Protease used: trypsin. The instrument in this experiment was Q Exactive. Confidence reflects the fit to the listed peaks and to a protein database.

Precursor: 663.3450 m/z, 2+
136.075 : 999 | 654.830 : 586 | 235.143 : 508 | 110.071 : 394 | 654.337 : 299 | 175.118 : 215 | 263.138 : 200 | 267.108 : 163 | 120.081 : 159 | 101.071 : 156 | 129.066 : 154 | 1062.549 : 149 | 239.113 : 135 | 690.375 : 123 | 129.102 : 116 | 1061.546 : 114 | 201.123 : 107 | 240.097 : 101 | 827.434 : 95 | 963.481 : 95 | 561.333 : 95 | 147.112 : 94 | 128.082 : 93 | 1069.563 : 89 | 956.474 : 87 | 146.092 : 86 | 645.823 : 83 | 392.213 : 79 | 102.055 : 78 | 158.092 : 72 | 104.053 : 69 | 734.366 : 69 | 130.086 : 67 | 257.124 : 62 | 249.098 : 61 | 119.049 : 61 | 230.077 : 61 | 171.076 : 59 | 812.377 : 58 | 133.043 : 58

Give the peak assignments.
{"a1": 101.071, "immonium E": 102.055, "immonium H": 110.071, "y1-NH3": 158.092, "y1": 175.118, "b2-H2O": 239.113, "b2-NH3": 240.097, "b2": 257.124, "y5": 561.333, "precursor-H2O 2+": 654.337, "precursor-NH3 2+": 654.830, "y6": 690.375, "y7": 827.434, "y8": 956.474, "y9": 1069.563}

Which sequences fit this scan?
QQLEHELTTAR 99%

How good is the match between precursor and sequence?
The computed m/z is 663.3440; the error is therefore +1.4 ppm.